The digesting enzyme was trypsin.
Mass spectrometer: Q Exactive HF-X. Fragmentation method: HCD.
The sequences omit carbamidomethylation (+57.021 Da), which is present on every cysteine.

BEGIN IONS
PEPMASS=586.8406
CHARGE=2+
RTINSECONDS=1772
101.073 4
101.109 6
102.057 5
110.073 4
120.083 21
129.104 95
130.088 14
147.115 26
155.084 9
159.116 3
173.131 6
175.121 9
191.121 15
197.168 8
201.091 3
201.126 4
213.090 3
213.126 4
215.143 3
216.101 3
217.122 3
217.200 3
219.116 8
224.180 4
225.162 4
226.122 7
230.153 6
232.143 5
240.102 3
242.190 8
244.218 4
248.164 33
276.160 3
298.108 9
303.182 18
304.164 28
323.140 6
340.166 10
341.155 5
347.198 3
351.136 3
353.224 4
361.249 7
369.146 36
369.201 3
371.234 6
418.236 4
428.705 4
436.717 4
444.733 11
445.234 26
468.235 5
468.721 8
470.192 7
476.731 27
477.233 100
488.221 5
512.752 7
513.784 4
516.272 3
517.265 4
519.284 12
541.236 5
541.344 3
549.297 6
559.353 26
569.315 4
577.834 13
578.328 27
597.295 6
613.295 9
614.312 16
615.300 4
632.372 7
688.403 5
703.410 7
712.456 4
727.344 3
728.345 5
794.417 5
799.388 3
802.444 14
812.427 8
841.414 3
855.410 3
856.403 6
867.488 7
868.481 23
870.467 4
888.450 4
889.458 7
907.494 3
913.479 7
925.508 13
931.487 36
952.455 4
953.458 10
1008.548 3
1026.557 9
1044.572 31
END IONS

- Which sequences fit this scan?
    KLENEPTLTK (99%)

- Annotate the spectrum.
  y1 = 147.115, y2 = 248.164, y3 = 361.249, y5 = 559.353, y6 = 688.403, y7 = 802.444, y8 = 931.487, y9 = 1044.572, b2 = 242.190, b3 = 371.234, b7 = 812.427, b8 = 925.508, b9 = 1026.557, b9++ = 513.784, y1-H2O = 129.104, y1-NH3 = 130.088, y2-H2O = 230.153, y5-H2O = 541.344, y8-H2O = 913.479, b2-H2O = 224.180, b2-NH3 = 225.162, b3-H2O = 353.224, b5-NH3 = 597.295, b7-H2O = 794.417, b8-H2O = 907.494, b9-H2O = 1008.548, a1 = 101.109, parent-H2O++ = 577.834, parent-NH3++ = 578.328, int ENEP = 470.192, Imm-E = 102.057

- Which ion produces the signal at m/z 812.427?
  The peak at m/z 812.427 comes from b7, that is, the first 7 residues (KLENEPT), charge 1+.

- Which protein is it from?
  Uncharacterized protein (CNY62_12390, A0A1D2LUR8, Brochothrix thermosphacta), residues 258 to 267; number of other genes with the same peptide: 1.

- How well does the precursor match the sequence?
  The m/z should be 586.8297 in theory, so the error is +18.6 ppm.